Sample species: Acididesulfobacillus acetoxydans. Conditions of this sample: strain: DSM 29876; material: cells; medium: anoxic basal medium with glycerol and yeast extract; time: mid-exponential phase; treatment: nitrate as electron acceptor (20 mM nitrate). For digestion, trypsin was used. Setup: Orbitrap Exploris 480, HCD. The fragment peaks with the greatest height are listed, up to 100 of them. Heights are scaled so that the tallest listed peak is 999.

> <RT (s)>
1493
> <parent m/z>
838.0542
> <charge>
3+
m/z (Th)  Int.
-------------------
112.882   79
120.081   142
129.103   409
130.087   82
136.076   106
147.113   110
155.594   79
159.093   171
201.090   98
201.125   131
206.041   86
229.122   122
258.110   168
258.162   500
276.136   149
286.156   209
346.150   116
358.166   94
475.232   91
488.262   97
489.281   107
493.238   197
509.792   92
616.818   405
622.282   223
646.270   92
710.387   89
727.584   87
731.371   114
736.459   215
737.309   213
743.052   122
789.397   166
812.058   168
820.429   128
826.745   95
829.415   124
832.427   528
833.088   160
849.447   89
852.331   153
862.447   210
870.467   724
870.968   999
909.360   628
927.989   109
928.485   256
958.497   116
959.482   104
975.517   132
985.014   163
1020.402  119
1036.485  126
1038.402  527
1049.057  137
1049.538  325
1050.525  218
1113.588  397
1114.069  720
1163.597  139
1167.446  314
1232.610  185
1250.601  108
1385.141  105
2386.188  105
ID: FQSKEELLAADLEEGDDESGSSR
Assignment confidence: very high, 99%
Mods: none
Elemental formula: C103H162N28O45
Explained intensity: 30%
Source protein: TIGR02678 family protein (DEACI_0470, A0A8S0W809)
Position in protein: 190-212
Species: Acididesulfobacillus acetoxydans
Neutral mass: 2511.141 Da
Fragment matches: 493.238 = y5, 622.282 = y6, 737.309 = y7, 852.331 = y8, 909.360 = y9, 1038.402 = y10, 1167.446 = y11, 276.136 = b2, 862.447 = b7, 975.517 = b8, 488.262 = b8 2+, 1232.610 = b11, 616.818 = b11 2+, 475.232 = y5-H2O, 1020.402 = y10-H2O, 958.497 = b8-NH3, 258.110 = AAD internal, 120.081 = Imm-F